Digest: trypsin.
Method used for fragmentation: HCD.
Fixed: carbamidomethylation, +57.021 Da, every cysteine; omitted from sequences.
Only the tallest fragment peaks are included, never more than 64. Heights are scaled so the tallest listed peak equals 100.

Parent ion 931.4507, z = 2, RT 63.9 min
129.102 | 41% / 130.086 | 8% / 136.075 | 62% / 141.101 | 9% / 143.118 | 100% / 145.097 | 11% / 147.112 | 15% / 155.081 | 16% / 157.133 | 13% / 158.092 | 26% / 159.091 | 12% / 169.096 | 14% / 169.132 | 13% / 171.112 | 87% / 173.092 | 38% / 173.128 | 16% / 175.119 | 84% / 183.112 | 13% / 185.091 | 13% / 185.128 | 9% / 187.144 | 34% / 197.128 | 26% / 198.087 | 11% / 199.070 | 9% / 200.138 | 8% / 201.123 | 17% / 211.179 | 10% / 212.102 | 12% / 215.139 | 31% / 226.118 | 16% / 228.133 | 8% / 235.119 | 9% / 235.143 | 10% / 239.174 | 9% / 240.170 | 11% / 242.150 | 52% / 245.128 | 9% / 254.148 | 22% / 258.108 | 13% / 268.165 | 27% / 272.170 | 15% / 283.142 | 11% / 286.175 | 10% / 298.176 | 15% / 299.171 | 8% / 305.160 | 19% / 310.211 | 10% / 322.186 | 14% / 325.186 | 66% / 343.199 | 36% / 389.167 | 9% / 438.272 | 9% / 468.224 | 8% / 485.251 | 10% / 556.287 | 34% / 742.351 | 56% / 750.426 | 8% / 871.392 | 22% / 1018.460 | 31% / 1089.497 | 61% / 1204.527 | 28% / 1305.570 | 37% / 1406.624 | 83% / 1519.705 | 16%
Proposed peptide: GIATITTDAFEGEAYFR [0.99]
Modified residues: none; Precursor mass error: -1.4 ppm; Share of listed intensity explained: 75%
Assigned peaks:
129.102 | 41% (?) / 130.086 | 8% (?) / 136.075 | 62% (immonium Y) / 141.101 | 9% (?) / 143.118 | 100% (a2) / 145.097 | 11% (internal AT-CO) / 147.112 | 15% (?) / 155.081 | 16% (internal AT-H2O) / 157.133 | 13% (internal IA-CO) / 158.092 | 26% (y1-NH3) / 159.091 | 12% (?) / 169.096 | 14% (?) / 169.132 | 13% (?) / 171.112 | 87% (b2) / 173.092 | 38% (internal AT) / 173.128 | 16% (?) / 175.119 | 84% (y1) / 183.112 | 13% (?) / 185.091 | 13% (?) / 185.128 | 9% (internal IA) / 187.144 | 34% (internal TI-CO) / 197.128 | 26% (internal TI-H2O) / 198.087 | 11% (?) / 199.070 | 9% (?) / 200.138 | 8% (?) / 201.123 | 17% (?) / 211.179 | 10% (?) / 212.102 | 12% (?) / 215.139 | 31% (internal TI) / 226.118 | 16% (?) / 228.133 | 8% (?) / 235.119 | 9% (?) / 235.143 | 10% (?) / 239.174 | 9% (?) / 240.170 | 11% (?) / 242.150 | 52% (b3) / 245.128 | 9% (?) / 254.148 | 22% (?) / 258.108 | 13% (internal GEA) / 268.165 | 27% (internal IAT-H2O) / 272.170 | 15% (?) / 283.142 | 11% (?) / 286.175 | 10% (internal IAT) / 298.176 | 15% (?) / 299.171 | 8% (?) / 305.160 | 19% (y2-NH3) / 310.211 | 10% (?) / 322.186 | 14% (y2) / 325.186 | 66% (b4-H2O) / 343.199 | 36% (b4) / 389.167 | 9% (internal TTDA) / 438.272 | 9% (b5-H2O) / 468.224 | 8% (y3-NH3) / 485.251 | 10% (y3) / 556.287 | 34% (y4) / 742.351 | 56% (y6) / 750.426 | 8% (?) / 871.392 | 22% (y7) / 1018.460 | 31% (y8) / 1089.497 | 61% (y9) / 1204.527 | 28% (y10) / 1305.570 | 37% (y11) / 1406.624 | 83% (y12) / 1519.705 | 16% (y13)